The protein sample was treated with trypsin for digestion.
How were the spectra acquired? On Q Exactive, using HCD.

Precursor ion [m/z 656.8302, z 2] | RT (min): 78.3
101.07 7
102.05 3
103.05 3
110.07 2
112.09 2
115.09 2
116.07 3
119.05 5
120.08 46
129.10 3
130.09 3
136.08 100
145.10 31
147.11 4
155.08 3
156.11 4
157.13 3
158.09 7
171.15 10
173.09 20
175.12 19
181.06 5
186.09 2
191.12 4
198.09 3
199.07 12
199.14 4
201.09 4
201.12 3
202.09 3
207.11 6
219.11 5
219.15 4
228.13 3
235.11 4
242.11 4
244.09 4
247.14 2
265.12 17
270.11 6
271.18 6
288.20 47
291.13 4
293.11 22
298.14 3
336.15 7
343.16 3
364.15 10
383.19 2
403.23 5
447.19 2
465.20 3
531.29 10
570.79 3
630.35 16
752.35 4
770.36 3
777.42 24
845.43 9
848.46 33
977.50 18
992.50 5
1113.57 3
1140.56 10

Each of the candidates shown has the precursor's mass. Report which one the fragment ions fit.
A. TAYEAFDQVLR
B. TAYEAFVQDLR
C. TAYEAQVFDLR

Choice B (TAYEAFVQDLR). Totals of matched b and y ions: 11 for A, 13 for B and 11 for C.

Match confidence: 99%
Fragment matches: {"imm Y": 136.08, "y2": 288.20, "imm F": 120.08, "y7": 848.46, "a2": 145.10, "y6": 777.42, "internal YE": 293.11, "b2": 173.09, "y1": 175.12, "y8": 977.50, "internal YE-28": 265.12, "y5": 630.35, "y4": 531.29, "y9": 1140.56, "internal AYE": 364.15, "imm Q": 101.07, "b3": 336.15, "y1-17": 158.09, "internal AY-28": 207.11, "y2-17": 271.18, "internal AF": 219.11, "y3": 403.23, "internal AF-28": 191.12, "internal QD": 244.09, "internal EA": 201.09, "internal AY": 235.11, "internal FV-28": 219.15, "internal VQD": 343.16, "y9^2": 570.79, "internal VQ": 228.13, "b4": 465.20, "imm E": 102.05, "b2-18": 155.08, "b4-18": 447.19, "internal FV": 247.14, "imm R-17": 112.09}